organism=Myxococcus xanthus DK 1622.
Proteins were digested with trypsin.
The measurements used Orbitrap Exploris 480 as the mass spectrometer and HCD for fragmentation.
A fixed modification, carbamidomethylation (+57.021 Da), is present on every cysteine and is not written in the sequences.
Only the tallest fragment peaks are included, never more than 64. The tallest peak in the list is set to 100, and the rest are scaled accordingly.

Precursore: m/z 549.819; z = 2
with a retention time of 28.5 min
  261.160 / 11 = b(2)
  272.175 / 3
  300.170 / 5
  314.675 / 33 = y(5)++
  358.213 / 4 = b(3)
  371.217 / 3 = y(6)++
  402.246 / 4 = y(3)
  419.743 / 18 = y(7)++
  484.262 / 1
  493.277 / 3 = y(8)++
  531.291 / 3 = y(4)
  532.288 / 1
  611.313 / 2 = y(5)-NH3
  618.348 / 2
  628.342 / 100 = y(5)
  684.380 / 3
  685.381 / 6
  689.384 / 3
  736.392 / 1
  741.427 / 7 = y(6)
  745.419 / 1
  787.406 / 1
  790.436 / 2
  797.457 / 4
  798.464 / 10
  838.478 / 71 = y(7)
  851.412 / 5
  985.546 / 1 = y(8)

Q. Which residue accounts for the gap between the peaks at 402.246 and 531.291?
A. It works out to 129.045, which fits glutamate (E) (residue mass 129.043).

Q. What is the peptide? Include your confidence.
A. LFPLPEVQR
Probability correct: 99%
Close rivals: none in contention